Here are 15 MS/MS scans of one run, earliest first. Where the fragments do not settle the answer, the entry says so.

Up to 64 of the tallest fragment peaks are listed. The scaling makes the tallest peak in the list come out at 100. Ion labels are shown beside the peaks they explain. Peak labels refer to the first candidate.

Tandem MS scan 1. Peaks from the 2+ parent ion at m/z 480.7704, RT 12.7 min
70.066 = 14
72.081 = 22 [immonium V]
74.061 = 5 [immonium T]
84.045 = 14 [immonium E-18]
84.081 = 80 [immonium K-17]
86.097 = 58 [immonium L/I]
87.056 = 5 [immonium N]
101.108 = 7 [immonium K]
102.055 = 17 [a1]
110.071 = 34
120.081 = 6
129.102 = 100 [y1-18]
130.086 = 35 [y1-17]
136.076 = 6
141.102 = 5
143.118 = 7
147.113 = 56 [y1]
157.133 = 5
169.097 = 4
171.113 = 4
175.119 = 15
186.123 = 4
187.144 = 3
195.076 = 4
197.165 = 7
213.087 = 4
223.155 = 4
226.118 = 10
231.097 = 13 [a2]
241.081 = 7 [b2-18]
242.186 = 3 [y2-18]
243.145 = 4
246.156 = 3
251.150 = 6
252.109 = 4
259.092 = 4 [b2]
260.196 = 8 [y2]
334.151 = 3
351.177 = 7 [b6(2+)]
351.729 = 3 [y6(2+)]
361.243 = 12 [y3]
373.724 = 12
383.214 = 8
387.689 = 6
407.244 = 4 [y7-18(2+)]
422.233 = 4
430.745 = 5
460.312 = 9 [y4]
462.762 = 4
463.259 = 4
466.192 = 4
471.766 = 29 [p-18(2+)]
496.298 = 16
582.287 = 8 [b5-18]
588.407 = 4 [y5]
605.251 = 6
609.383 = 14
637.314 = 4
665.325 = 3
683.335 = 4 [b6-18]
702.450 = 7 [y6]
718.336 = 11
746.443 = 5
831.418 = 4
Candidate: EENKVTLK
Probability correct: 95%
Chemical formula: C41H73N11O15
Species: Acetivibrio thermocellus
Measured neutral mass: 959.526 Da

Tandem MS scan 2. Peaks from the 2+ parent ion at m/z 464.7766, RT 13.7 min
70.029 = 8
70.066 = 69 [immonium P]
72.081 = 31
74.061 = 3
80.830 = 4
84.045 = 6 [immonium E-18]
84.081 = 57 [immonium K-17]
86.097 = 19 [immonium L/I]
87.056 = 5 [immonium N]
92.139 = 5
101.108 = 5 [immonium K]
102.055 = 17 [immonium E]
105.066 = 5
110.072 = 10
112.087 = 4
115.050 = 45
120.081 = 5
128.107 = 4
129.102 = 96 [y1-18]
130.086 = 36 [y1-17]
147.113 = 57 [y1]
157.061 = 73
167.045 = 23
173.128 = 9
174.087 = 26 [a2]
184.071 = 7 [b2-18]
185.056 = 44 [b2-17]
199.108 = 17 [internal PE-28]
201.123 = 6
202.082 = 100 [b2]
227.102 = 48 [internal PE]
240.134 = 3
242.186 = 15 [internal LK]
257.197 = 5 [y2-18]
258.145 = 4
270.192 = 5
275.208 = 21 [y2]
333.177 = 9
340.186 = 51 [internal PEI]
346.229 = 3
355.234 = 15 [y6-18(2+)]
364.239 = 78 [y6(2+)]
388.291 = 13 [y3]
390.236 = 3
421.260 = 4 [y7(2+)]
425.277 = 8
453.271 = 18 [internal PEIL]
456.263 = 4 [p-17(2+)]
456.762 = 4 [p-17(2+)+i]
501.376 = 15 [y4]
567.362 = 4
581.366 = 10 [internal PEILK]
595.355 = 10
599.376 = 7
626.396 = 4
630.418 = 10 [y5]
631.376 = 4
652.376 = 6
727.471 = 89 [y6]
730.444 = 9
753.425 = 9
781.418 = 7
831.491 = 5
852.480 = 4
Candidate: SNPEILKK
Probability correct: 99%
Chemical formula: C41H73N11O13
Species: Acetivibrio thermocellus
Measured neutral mass: 927.539 Da

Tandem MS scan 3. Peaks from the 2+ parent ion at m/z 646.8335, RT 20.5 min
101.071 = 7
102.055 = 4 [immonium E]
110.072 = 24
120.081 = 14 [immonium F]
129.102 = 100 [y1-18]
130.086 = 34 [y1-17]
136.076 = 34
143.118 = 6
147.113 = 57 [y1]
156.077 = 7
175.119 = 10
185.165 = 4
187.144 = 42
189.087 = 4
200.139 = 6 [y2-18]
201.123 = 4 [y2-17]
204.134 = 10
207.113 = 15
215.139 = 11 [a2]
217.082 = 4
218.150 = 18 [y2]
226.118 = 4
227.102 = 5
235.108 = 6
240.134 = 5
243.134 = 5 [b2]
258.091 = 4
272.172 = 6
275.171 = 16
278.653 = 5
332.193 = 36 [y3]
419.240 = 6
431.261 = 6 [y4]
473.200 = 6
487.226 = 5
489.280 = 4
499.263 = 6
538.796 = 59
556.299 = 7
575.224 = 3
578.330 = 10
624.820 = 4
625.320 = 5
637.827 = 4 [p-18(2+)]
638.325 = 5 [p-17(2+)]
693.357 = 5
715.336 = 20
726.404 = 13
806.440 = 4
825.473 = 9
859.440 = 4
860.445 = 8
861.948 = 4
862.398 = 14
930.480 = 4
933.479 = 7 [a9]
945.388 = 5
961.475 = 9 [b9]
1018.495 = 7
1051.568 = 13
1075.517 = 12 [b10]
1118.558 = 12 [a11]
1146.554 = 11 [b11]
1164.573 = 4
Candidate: IELGNMFGVNAK
Probability correct: 30%
Alternative assignments: other (70%)
Measured neutral mass: 1291.652 Da
Probably co-isolated: TIKEGDKNPEVGIHFPR (3+, m/z 646.35): y1 175.119, y2 272.172, y3 419.240, y4 556.299, y6 726.404, y7 825.473, y9 1051.568

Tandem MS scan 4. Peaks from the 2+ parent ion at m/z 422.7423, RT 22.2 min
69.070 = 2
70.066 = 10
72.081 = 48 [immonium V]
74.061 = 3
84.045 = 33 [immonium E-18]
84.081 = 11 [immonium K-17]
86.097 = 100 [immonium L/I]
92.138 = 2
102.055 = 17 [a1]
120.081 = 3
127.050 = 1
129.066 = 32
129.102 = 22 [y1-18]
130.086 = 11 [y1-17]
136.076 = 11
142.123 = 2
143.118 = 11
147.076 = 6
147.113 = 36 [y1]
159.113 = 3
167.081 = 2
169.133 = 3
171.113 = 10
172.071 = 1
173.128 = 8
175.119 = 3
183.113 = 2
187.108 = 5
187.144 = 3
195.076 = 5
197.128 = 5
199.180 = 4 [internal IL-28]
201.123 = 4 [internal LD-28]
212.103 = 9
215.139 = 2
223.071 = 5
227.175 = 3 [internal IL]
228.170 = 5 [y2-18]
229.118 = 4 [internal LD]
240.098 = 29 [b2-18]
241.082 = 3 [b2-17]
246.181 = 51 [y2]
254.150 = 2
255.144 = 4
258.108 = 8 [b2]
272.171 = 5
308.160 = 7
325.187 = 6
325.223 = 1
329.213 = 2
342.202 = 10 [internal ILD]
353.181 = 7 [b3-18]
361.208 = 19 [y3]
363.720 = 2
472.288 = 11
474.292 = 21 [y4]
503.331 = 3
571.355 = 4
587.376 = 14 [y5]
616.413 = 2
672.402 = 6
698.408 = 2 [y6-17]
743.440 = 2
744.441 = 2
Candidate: EQILDVK
Probability correct: 95%
Chemical formula: C37H65N9O13
Species: Acetivibrio thermocellus
Measured neutral mass: 843.470 Da

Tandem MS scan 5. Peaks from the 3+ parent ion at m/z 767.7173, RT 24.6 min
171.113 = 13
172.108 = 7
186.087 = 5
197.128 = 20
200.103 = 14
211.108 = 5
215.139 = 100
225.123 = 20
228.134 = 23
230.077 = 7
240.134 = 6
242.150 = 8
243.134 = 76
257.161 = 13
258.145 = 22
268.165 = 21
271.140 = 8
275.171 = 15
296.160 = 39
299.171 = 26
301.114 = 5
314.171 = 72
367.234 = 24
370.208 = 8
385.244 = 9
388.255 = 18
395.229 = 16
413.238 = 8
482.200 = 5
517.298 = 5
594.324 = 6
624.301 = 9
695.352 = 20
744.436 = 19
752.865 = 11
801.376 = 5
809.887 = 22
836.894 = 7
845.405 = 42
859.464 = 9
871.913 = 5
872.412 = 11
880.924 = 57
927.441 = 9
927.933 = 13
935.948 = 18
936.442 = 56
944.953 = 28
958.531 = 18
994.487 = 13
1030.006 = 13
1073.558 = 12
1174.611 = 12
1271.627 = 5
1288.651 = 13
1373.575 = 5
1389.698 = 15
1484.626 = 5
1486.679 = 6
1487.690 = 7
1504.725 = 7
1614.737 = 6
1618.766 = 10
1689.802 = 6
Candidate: unidentified
Measured neutral mass: 2300.130 Da

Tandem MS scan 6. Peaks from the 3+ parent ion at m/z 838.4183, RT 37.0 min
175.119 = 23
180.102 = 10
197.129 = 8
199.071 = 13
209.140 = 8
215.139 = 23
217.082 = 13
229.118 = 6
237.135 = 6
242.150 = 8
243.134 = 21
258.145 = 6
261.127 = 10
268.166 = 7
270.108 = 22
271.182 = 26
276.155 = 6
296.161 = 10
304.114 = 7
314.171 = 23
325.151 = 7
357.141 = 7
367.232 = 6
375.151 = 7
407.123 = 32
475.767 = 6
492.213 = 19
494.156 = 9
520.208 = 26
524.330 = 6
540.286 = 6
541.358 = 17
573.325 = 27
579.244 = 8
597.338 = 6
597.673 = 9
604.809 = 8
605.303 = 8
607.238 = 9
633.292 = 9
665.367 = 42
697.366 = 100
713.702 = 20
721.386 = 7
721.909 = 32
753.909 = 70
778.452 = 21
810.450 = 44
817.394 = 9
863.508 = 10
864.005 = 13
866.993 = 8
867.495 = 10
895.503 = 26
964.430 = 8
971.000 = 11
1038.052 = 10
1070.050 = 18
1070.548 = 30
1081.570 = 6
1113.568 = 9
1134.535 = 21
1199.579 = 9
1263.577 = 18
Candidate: unassigned
Measured neutral mass: 2512.233 Da

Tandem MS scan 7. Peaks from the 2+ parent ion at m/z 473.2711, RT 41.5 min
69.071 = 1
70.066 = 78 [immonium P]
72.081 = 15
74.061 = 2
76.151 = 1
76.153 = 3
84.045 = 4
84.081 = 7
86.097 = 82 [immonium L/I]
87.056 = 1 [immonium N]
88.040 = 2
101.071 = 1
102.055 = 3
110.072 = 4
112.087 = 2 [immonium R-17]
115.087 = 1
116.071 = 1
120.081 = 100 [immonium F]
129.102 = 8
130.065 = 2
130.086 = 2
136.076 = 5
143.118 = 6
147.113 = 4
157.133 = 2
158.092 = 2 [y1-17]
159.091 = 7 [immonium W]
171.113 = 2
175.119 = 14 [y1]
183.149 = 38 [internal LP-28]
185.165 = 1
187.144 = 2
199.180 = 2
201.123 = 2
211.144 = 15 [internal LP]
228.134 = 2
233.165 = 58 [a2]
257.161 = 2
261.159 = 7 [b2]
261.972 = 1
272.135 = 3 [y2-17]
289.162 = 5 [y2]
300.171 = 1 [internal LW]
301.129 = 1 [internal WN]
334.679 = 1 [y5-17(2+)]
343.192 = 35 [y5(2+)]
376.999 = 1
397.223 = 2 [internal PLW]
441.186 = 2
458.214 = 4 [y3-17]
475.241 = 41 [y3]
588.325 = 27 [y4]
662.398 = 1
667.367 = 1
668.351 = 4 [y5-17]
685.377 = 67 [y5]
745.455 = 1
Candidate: FLPLWNR
Probability correct: 90%
Chemical formula: C47H68N12O9
Species: Acetivibrio thermocellus
Measured neutral mass: 944.528 Da

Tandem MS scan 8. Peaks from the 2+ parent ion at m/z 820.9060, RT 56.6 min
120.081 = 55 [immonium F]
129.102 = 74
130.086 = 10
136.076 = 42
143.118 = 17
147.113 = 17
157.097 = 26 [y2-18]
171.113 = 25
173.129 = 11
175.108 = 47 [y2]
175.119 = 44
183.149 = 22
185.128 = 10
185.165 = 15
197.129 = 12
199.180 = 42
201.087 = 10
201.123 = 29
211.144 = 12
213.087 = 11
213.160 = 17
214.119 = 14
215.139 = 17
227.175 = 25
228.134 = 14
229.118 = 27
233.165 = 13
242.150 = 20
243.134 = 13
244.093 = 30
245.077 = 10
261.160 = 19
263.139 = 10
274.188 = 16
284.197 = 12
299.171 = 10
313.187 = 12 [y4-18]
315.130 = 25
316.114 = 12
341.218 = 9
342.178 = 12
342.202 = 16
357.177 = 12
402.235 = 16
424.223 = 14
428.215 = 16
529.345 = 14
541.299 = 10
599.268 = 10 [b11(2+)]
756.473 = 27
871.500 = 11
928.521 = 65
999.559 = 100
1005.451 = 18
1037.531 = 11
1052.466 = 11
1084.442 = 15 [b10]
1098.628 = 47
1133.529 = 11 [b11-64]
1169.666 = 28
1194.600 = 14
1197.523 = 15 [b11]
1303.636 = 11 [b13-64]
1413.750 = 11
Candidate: GDKDM[+15.9949]FM[+15.9949]VAGLLGVGV
Probability correct: 60%
Alternative assignments: other (40%)
Measured neutral mass: 1639.797 Da
Probably co-isolated: LLDQAVAGDNIGALLR (2+, m/z 819.97): y1 175.119, b2 227.175, b3 342.202, y5 529.345, b5 541.299, y7 756.473, y8 871.500, y9 928.521, y10 999.559, y11 1098.628, y12 1169.666

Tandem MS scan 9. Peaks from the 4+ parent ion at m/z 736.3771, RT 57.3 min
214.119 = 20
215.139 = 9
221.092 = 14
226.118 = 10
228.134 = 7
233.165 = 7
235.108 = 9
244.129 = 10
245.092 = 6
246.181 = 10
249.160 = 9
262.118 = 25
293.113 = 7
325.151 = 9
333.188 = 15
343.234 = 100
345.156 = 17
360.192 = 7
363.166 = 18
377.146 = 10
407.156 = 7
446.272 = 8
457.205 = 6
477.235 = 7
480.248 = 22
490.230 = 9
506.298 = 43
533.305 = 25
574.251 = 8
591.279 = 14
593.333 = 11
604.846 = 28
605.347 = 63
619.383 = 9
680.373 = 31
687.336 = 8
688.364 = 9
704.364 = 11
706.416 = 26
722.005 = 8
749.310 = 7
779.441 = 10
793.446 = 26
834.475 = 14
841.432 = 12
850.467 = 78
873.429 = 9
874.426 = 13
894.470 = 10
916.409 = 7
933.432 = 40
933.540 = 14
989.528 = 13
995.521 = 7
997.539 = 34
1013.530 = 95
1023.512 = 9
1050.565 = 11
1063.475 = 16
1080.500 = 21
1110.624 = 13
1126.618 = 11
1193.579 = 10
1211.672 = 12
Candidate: not identified
Measured neutral mass: 2941.479 Da

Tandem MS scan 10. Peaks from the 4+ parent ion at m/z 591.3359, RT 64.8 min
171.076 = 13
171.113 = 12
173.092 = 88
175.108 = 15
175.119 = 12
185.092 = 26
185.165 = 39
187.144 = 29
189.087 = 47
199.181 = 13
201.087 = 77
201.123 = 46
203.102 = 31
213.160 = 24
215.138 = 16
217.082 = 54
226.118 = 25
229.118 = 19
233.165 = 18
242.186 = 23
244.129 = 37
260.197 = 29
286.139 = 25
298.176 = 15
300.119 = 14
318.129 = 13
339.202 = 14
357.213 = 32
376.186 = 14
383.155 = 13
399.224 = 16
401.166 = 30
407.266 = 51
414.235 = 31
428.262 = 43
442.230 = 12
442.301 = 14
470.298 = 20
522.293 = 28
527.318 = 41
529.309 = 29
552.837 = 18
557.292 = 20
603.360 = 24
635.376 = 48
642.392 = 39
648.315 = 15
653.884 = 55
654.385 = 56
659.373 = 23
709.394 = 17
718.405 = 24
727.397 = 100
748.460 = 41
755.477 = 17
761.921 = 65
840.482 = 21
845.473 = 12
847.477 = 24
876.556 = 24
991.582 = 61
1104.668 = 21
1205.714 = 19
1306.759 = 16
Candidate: no confident match
Measured neutral mass: 2361.314 Da

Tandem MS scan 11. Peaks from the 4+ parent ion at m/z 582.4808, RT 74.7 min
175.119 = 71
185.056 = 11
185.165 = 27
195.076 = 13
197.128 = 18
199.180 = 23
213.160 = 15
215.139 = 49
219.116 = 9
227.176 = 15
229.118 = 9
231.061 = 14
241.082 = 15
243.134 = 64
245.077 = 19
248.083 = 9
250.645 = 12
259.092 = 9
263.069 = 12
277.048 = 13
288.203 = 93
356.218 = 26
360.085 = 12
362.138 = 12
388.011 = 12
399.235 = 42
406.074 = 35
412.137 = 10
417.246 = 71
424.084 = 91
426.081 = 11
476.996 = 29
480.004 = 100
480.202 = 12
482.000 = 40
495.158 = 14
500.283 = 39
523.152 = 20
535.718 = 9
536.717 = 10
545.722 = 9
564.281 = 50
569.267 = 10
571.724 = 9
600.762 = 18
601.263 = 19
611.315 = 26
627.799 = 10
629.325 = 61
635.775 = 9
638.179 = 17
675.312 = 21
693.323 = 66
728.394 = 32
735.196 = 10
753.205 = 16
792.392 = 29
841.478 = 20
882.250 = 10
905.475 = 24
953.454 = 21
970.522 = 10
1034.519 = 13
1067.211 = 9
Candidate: not identified
Measured neutral mass: 2325.894 Da

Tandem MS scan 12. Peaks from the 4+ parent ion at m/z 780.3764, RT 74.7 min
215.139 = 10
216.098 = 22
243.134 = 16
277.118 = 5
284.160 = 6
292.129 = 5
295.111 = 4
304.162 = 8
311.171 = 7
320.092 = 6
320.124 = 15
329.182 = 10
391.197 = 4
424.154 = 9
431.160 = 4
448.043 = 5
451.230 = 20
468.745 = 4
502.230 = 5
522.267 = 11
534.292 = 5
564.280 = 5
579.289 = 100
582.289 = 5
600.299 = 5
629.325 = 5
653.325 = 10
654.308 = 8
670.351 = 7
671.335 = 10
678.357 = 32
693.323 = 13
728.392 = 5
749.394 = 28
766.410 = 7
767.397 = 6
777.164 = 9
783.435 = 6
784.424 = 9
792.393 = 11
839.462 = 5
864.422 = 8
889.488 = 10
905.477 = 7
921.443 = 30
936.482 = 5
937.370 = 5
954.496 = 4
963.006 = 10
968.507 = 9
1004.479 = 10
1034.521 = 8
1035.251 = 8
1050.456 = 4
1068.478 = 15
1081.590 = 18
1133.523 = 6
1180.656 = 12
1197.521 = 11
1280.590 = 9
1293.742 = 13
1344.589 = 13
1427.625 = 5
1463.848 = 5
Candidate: none found
Measured neutral mass: 3117.476 Da

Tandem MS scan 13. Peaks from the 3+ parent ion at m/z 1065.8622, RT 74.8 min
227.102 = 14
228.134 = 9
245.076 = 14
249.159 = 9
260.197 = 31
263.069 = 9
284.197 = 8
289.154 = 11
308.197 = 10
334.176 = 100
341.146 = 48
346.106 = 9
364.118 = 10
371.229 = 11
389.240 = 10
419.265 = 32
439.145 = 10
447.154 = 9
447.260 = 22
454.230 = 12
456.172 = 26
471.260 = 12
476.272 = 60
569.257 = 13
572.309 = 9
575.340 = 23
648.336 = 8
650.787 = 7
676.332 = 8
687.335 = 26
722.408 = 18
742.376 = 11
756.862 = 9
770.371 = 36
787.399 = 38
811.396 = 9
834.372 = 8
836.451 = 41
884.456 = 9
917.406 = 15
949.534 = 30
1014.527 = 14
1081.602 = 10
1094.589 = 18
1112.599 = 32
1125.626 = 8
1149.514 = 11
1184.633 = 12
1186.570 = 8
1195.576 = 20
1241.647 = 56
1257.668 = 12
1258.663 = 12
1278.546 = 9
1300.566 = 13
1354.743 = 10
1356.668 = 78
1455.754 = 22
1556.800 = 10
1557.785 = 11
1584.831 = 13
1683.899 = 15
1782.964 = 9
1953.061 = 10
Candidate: unidentified
Measured neutral mass: 3194.565 Da

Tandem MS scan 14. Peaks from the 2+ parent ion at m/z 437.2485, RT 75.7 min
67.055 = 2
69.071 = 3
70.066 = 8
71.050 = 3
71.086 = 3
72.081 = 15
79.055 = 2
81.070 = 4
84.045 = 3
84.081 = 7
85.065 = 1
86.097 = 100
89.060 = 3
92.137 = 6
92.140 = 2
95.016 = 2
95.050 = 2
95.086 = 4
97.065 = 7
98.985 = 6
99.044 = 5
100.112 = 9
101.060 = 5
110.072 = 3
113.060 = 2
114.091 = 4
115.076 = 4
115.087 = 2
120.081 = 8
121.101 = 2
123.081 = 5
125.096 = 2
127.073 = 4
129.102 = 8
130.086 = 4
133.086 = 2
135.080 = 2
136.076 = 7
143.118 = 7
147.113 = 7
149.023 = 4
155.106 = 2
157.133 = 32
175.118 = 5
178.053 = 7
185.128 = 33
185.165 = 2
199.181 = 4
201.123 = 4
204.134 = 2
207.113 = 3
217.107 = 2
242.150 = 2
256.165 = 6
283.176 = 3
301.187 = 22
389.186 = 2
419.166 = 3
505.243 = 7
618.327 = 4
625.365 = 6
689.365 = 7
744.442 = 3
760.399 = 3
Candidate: unknown
Measured neutral mass: 872.482 Da

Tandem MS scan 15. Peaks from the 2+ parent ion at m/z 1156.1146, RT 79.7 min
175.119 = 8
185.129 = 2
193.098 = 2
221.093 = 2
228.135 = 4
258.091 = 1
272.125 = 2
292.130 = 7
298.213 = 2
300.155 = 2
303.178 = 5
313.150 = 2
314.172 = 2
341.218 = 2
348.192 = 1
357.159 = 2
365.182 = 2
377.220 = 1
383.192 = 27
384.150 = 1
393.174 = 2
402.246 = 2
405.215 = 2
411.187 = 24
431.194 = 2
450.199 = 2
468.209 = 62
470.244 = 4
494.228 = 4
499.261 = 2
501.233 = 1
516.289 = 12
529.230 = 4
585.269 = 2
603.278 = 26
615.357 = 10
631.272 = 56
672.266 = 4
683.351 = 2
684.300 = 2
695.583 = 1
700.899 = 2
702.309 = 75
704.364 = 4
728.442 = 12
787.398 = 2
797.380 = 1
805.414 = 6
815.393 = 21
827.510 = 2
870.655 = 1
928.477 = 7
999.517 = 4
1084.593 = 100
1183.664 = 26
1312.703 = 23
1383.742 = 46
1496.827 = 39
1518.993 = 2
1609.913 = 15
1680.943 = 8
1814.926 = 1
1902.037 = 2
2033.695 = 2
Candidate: unassigned
Measured neutral mass: 2310.215 Da

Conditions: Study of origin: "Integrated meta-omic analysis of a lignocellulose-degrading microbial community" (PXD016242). The sample: organism: SEM1b microbial consortium (Ruminiclostridium thermocellum, Coprothermobacter proteolyticus, Methanothermobacter thermautotrophicus and others); material: cells from culture; medium: spruce cellulose medium; time: 23 h. The protease here was trypsin. Spectra from Q Exactive, fragmentation method HCD.